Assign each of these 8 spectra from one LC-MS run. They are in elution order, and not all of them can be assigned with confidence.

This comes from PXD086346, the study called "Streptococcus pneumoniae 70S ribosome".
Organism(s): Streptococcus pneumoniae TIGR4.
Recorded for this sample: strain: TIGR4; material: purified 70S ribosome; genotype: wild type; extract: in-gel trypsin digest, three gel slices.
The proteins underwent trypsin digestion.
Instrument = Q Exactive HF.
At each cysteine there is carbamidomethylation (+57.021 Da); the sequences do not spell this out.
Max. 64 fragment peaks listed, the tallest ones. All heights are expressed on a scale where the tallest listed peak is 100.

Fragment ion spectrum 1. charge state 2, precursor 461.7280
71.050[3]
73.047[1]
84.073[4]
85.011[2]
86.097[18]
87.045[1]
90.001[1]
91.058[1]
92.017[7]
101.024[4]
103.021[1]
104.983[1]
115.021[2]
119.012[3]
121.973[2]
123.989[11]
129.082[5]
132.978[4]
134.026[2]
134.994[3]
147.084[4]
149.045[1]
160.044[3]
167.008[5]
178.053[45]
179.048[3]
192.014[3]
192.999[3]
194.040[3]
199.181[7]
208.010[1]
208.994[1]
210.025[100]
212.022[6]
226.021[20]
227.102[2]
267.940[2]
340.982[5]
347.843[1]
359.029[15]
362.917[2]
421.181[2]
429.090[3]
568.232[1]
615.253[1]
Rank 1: ILQM(+15.99)CNK (0.90)
Theoretical neutral mass: 921.4412 Da; Protein: Capsular polysaccharide biosynthesis protein (SP_0103, A0A0H2UMZ0); Measured neutral mass: 921.441 Da; Residues the ladder does not order: I1-Q3, C5-K7
Explained peaks: 86.097 = imm L/I, 199.181 = a2, 421.181 = y3, 568.232 = y4

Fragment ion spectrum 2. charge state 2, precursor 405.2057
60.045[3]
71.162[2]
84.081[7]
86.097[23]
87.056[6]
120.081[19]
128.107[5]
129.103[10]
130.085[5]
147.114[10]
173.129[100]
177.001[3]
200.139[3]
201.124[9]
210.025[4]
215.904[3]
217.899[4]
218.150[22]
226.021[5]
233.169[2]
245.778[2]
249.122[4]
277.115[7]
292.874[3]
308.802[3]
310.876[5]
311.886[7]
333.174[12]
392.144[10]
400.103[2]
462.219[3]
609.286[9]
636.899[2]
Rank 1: SLFEDAK (0.99)
Theoretical neutral mass: 808.3967 Da; Protein: ATP-dependent zinc metalloprotease FtsH (ftsH, O69076); Measured neutral mass: 808.397 Da; Residues the ladder does not order: S1-L2
Explained peaks: 60.045 = a1, 84.081 = imm K-NH3, 86.097 = imm L/I, 120.081 = imm F, 129.103 = y1-H2O, 130.085 = y1-NH3, 147.114 = y1, 173.129 = a2, 200.139 = y2-H2O, 201.124 = b2, 218.150 = y2, 333.174 = y3, 392.144 = internal FED, 462.219 = y4, 609.286 = y5

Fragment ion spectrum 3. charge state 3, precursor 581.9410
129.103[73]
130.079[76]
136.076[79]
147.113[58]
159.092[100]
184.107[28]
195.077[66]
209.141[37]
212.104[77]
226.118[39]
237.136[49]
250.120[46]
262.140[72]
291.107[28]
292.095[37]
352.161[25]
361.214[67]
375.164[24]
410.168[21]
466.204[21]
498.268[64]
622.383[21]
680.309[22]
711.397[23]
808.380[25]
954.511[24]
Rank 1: NPNYWDKDNVHVDK (0.90)
Theoretical neutral mass: 1742.8012 Da; Protein: Oligopeptide-binding protein AliA (aliA, P35592); Measured neutral mass: 1742.801 Da; Residues the ladder does not order: N1-P2, N3-D6, K7-V10, H11-V12
Explained peaks: 129.103 = y1-H2O, 136.076 = imm Y, 147.113 = y1, 159.092 = imm W, 184.107 = a2, 195.077 = b2-NH3, 209.141 = internal VH-CO, 212.104 = b2, 237.136 = internal VH, 262.140 = y2, 352.161 = internal HVD, 375.164 = internal PNY, 466.204 = internal DNVH, 498.268 = y4, 954.511 = y8

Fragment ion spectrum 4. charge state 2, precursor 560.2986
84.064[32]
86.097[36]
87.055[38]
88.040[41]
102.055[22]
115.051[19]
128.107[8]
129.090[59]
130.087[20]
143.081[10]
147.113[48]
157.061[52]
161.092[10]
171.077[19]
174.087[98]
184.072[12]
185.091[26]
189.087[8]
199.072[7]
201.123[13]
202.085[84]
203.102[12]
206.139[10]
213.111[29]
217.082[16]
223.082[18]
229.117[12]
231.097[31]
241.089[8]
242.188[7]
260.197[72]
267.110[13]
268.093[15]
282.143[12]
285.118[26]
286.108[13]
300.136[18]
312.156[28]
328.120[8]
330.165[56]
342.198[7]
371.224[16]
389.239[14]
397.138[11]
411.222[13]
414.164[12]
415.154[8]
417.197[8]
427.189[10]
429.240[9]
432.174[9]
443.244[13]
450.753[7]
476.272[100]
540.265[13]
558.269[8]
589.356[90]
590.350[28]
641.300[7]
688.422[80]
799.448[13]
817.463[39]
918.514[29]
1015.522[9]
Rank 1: NSTEVISELK (0.99)
Theoretical neutral mass: 1118.5819 Da; Protein: Serine/threonine-protein kinase StkP (stkP, Q97PA9); Measured neutral mass: 1118.583 Da; Residues the ladder does not order: N1-S2
Explained peaks: 86.097 = imm L/I, 87.055 = a1, 102.055 = imm E, 130.087 = y1-NH3, 147.113 = y1, 161.092 = internal ST-CO, 171.077 = internal ST-H2O, 174.087 = a2, 184.072 = b2-H2O, 189.087 = internal ST, 199.072 = internal SE-H2O, 201.123 = internal IS, 203.102 = internal TE-CO, 217.082 = internal SE, 229.117 = internal EV, 231.097 = internal TE, 242.188 = y2-H2O, 260.197 = y2, 285.118 = b3-H2O, 312.156 = internal TEV-H2O, 330.165 = internal TEV, 371.224 = y3-H2O, 389.239 = y3, 414.164 = b4-H2O, 417.197 = internal STEV, 432.174 = b4, 450.753 = y8-H2O 2+, 476.272 = y4, 589.356 = y5, 688.422 = y6, 799.448 = y7-H2O, 817.463 = y7, 918.514 = y8

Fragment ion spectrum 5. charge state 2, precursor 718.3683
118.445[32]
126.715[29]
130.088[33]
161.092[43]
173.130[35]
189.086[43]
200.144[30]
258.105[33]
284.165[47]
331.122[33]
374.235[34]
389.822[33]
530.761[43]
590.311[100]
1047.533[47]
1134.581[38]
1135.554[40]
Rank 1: TSISSEQISENLK (0.90)
Theoretical neutral mass: 1434.7202 Da; Protein: Penicillin-binding protein 1B (pbp1B, A0A0H2URX1); Measured neutral mass: 1434.722 Da; Residues the ladder does not order: T1-S2, S5-I8, S9-E10, N11-K13
Explained peaks: 130.088 = y1-NH3, 161.092 = a2, 189.086 = b2, 258.105 = internal EQ, 284.165 = b3-H2O, 331.122 = internal SEN, 374.235 = y3, 590.311 = y5, 1047.533 = y9, 1134.581 = y10

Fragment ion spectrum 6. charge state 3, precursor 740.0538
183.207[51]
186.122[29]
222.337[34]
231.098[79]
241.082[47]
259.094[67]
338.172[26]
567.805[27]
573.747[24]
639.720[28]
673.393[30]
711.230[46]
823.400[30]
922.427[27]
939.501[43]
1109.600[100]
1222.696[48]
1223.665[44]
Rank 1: EEVTEALSHLAVEHNSLIAR (0.90)
Theoretical neutral mass: 2217.1390 Da; Protein: Immunity protein (SP_1988, A0A0H2URR8); Measured neutral mass: 2217.140 Da; Residues the ladder does not order: V3-H9, A11-V12, E13-H14, N15-R20
Explained peaks: 231.098 = a2, 241.082 = b2-H2O, 259.094 = b2, 673.393 = y6, 939.501 = y8, 1109.600 = y10, 1222.696 = y11

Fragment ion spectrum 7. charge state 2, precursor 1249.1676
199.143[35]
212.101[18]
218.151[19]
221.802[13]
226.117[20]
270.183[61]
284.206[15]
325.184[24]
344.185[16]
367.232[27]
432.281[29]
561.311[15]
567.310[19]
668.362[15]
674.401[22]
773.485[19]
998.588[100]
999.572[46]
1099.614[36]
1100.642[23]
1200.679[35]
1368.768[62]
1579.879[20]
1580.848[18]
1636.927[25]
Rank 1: VVALTFDDGPNPATTPQVLETLAK (0.90)
Theoretical neutral mass: 2496.3112 Da; Protein: Peptidoglycan-N-acetylglucosamine deacetylase (pgdA, Q8DP63); Measured neutral mass: 2496.321 Da; Residues the ladder does not order: L4-G9, P10-N11, P12-A13, P16-Q17, L19-E20, T21-L22, A23-K24
Explained peaks: 199.143 = b2, 212.101 = internal PN, 218.151 = y2, 226.117 = internal PQ, 270.183 = b3, 325.184 = internal PQV, 432.281 = y4, 567.310 = internal PQVLE, 668.362 = internal PQVLET, 674.401 = y6, 773.485 = y7, 998.588 = y9, 1099.614 = y10, 1200.679 = y11, 1368.768 = y13, 1579.879 = y15

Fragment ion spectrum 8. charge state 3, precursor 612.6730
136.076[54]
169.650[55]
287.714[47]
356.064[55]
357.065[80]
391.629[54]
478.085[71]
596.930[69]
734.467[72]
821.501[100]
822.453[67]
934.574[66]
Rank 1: NNSTFPIQLSYIGLIR (0.60); else another sequence or form (0.40)
Measured neutral mass: 1834.997 Da
Explained peaks: 136.076 = imm Y, 734.467 = y6, 821.501 = y7, 934.574 = y8